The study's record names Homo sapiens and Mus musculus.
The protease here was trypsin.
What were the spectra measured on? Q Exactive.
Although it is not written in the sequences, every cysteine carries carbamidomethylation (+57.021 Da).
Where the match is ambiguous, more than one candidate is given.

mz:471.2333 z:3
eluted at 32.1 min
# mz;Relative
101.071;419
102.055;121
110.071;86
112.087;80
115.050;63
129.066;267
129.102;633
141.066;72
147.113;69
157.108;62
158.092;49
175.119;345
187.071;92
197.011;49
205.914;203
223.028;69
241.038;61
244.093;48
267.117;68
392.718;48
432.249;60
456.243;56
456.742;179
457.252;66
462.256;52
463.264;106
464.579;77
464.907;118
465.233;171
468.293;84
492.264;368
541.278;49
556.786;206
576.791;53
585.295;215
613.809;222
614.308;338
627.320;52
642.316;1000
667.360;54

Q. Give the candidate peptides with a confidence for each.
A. GAGGGEAGACRPPVR, confident, 99%

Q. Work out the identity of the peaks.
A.
- 101.07: a2
- 102.06: imm(E)
- 112.09: imm(R-NH3)
- 115.05: int. GG
- 129.07: b2
- 157.11: y1-H2O
- 158.09: a3
- 175.12: y1
- 187.07: int. GE
- 244.09: int. GGE
- 392.72: y6++
- 456.74: y8++
- 465.23: p-H2O+++
- 468.29: y4
- 492.26: y9++
- 556.79: y10++
- 585.30: y11++
- 613.81: y12++
- 642.32: y13++

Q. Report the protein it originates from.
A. Mitoferrin-2 (SLC25A28, Q96A46, Homo sapiens), residues 40 to 54.

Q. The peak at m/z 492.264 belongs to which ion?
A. The ion at m/z 492.264 is y9++, corresponding to the last 9 residues (AGACRPPVR), charge 2+.

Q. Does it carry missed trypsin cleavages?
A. No site was missed.

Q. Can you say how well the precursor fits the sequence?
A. From the calculated m/z, 471.2335, an error of -0.4 ppm follows.